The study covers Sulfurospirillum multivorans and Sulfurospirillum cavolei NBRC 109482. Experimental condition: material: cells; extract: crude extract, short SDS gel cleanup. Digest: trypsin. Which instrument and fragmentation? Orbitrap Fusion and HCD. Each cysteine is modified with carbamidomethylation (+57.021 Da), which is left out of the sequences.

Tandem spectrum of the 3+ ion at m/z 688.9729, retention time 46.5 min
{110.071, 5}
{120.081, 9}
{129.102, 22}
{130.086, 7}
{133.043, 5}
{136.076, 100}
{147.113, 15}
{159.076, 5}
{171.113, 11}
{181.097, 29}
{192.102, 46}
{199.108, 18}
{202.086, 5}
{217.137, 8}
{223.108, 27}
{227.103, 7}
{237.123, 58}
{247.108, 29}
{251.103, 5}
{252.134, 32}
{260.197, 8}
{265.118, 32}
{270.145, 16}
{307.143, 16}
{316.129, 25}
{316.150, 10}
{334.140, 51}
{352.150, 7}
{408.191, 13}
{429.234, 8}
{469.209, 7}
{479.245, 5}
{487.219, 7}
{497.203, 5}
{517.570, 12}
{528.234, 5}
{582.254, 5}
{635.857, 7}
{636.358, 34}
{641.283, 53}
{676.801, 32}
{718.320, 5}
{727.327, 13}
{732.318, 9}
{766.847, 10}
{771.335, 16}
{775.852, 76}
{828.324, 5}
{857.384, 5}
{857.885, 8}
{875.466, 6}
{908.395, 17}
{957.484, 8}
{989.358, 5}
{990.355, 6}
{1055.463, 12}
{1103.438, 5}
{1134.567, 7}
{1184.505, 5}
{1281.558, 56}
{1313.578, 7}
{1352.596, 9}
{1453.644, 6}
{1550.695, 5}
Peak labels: {"y1": 147.113, "y2": 307.143, "y3": 408.191, "y6": 771.335, "y7": 908.395, "y8": 1055.463, "y8²⁺": 528.234, "y9": 1184.505, "y10": 1281.558, "y10²⁺": 641.283, "y11": 1352.596, "y11²⁺": 676.801, "y12": 1453.644, "y12²⁺": 727.327, "y13": 1550.695, "y13²⁺": 775.852, "y14²⁺": 857.384, "b2": 265.118, "b3": 352.150, "y1-H2O": 129.102, "y1-NH3": 130.086, "y12-H2O²⁺": 718.320, "y13-H2O²⁺": 766.847, "b2-H2O": 247.108, "b3-H2O": 334.140, "b4-H2O": 497.203, "a2": 237.123, "internal PT-CO": 171.113, "internal PT-H2O": 181.097, "internal PT": 199.108, "internal SY-CO": 223.108, "internal PE": 227.103, "internal SY": 251.103, "internal PTA-H2O": 252.134, "internal PTA": 270.145, "immonium H": 110.071, "immonium F": 120.081, "immonium C(cam)": 133.043, "immonium Y": 136.076, "y14²⁺ isotope": 857.885}
ID: YTSYPTAPEFHESFTCK
Reliability: 99%
Modifications: only the fixed ones
Elemental formula: C94H129N21O30S
Theoretical neutral mass: 2063.8935 Da
Matched intensity: 77%
Bonds covered: 13 of 16
Protein: Coproporphyrinogen-III oxidase (hemN, A0AA86AJH3)
Position in protein: 17-33
Taxon: Sulfurospirillum multivorans
Precursor neutral mass: 2063.897 Da
Order not fixed by the main ion series: Y1-T2, E12-F14